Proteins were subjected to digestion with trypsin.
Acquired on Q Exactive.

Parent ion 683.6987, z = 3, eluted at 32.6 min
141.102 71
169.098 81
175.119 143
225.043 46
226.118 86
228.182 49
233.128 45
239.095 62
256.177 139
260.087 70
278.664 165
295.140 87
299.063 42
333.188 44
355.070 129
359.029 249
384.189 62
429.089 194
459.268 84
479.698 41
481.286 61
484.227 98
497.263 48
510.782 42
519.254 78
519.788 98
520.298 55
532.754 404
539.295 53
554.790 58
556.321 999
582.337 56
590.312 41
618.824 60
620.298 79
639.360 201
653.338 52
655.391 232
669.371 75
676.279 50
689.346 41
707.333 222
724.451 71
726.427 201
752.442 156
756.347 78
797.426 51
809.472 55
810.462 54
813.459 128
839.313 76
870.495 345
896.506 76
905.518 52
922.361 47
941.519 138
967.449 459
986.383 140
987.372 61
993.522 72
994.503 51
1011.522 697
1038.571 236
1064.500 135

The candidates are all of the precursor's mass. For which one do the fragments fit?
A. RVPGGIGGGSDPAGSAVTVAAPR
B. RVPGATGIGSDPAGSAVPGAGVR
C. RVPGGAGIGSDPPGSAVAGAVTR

Candidate B: RVPGATGIGSDPAGSAVPGAGVR. Matched b and y fragment ions: 2 for A, 20 for B and 3 for C.

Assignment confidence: 0.99
Annotated peaks: y6 556.321; b11 1011.522; y12 1038.571; y7 655.391; b7 639.360; y8 726.427; y6²⁺ 278.664; b8 752.442; y1 175.119; b2 256.177; y11 941.519; y9 813.459; y12²⁺ 519.788; internal PGA 226.118; y5 459.268; internal PA 169.098; b11-H2O 993.522; internal PA-CO 141.102; a8 724.451; internal GSD 260.087; internal PGATG 384.189; b5 481.286; b14²⁺ 618.824; b12²⁺ 554.790; b6 582.337; b9 809.472; y6-NH3 539.295; b15-H2O²⁺ 653.338; b11-NH3 994.503; a2 228.182; b11-H2O²⁺ 497.263; y12-H2O²⁺ 510.782; b13²⁺ 590.312; b16-NH3²⁺ 689.346
Probably mixed in: YM[Oxidation]HNYNFPPYSTGETGR, 3+, precursor 683.96. Ions: y3 333.188; y5 519.254; y6 620.298; y7 707.333; b6 839.313; y9 967.449; b7 986.383; y10 1064.500